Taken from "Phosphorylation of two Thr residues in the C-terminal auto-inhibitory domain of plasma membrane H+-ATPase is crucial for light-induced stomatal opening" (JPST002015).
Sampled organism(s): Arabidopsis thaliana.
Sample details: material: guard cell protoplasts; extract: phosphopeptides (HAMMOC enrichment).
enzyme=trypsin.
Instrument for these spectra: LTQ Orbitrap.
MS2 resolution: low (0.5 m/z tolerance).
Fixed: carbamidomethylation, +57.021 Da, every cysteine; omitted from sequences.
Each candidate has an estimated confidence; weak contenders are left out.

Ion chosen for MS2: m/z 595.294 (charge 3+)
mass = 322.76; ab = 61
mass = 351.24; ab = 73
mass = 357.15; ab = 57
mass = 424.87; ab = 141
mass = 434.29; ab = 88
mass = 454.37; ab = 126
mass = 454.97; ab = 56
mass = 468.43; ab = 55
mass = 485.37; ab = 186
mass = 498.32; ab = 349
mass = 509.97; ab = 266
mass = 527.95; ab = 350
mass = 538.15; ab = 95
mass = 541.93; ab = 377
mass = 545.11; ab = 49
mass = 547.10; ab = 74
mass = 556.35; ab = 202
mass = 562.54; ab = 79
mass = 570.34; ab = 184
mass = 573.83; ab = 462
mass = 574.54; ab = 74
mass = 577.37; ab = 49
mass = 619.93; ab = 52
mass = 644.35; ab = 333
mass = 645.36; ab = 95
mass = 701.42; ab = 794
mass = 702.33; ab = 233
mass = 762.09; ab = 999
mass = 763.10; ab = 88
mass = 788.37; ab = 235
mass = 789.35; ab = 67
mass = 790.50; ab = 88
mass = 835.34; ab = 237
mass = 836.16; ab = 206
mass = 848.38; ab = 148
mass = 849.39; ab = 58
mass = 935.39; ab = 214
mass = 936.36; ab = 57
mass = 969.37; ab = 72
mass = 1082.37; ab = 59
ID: IFFHGWFM[Oxidation]GPLTEGK picked at isotope +1
Estimated confidence: 90%
Close rivals: EKLS[Phospho]YFFELWTLK (5%)
Modifications: oxidation on M8
Elemental formula: C87H119N19O20S
Order not fixed by the main ion series: F3-H4, G5-W6, P10-L11, T12-E13, G14-K15
Fragment matches, assuming the first:
m/z 322.76: y6^2
m/z 351.24: y7^2
m/z 424.87: y8^2
m/z 434.29: y4
m/z 468.43: b7^2
m/z 498.32: y9^2
m/z 541.93: b8^2
m/z 570.34: b9^2
m/z 619.93: y11^2
m/z 644.35: y6
m/z 645.36: y6 iso1
m/z 701.42: y7
m/z 702.33: y7 iso1
m/z 762.09: y13^2
m/z 788.37: b6
m/z 789.35: b6 iso1
m/z 790.50: b13^2
m/z 835.34: y14^2
m/z 848.38: y8
m/z 849.39: y8 iso1
m/z 935.39: b7
m/z 936.36: b7 iso1
m/z 1082.37: b8